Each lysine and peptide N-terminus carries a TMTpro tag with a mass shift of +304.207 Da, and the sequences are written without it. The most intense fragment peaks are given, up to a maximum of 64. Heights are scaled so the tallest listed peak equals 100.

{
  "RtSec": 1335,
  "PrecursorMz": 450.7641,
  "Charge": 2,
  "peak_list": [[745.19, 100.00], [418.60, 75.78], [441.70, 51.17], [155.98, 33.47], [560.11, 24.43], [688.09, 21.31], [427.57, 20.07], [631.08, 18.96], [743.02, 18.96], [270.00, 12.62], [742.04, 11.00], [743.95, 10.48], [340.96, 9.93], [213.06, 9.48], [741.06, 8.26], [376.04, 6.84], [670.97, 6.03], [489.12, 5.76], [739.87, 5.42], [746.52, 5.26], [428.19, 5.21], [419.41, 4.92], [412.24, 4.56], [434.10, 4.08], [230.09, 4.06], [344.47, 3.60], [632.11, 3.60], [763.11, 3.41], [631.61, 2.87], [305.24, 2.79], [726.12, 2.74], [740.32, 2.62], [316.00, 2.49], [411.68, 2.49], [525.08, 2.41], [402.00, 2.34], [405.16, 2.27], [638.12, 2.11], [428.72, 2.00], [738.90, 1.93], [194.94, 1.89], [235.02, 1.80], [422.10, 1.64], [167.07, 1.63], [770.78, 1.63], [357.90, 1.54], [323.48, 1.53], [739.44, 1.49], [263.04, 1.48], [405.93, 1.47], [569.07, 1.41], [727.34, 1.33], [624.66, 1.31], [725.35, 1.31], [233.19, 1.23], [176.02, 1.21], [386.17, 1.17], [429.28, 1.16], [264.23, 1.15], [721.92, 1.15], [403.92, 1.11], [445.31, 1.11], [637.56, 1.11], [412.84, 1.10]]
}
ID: ALAAGGH (0.98)
Modified residues: only the fixed ones | Share of listed intensity explained: 54%
Fragment assignments: 155.98 y1+; 213.06 y2+; 270.00 y3+; 340.96 y4+; 376.04 b1+; 441.70 precursor-H2O++; 489.12 b2+; 525.08 y6+; 560.11 b3+; 631.08 b4+; 688.09 b5+; 745.19 b6+

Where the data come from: Sample from Bacillus phage SPO1. Proteins were proteolysed with trypsin. Acquired on Orbitrap Eclipse with CID. MS2 resolution: low (0.5 m/z tolerance).